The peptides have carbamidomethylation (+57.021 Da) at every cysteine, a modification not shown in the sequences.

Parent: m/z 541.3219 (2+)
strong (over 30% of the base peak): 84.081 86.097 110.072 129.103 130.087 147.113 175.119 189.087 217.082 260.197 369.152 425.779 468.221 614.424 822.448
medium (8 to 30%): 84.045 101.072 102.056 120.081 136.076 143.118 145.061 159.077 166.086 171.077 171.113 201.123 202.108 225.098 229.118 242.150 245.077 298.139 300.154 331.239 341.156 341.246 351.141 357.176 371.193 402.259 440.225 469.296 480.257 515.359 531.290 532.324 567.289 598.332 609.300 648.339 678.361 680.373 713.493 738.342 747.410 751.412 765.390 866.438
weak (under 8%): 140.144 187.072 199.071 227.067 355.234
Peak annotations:
y1 +K: 147.11
y2 +L: 260.20
y5 +LAA: 515.36
y6 +V: 614.42
y7 +V: 713.49
y8²⁺ +H: 425.78
y9²⁺ +S: 469.30
b2 +SG: 145.06
b4 +SH: 369.15
b5 +V: 468.22
b6 +V: 567.29
b7 +L: 680.37
b8 +A: 751.41
b9 +A: 822.45
y1-H2O: 129.10
y1-NH3: 130.09
b4-H2O: 351.14
a4: 341.16
a5: 440.23
SH internal: 225.10
VLAA internal: 355.23
immonium K-NH3: 84.08
immonium L/I: 86.10
immonium H: 110.07
Assignment: SGSHVVLAALK (very strong)
Modifications: none
Elemental formula: C48H84N14O14
Mass error: +0.1 ppm
Matched intensity: 57%
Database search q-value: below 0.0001
Taxon: Ectocarpus siliculosus
Precursor neutral mass: 1080.629 Da
Probably co-isolated: SETSFEAGVR [z=2] - y1 175.12, b2 217.08, y5 531.29, y6 678.36, y7 765.39, y8 866.44

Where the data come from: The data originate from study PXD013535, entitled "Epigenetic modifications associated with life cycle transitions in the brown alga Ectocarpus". Sample source (organism): Ectocarpus siliculosus. Sample conditions: strain: Ec32; material: histones from isolated nuclei; extract: acid-extracted histones, SDS-PAGE gel band, protease digest. Proteolysis was carried out with trypsin. Fragment spectra were generated by HCD and measured on Q Exactive HF-X.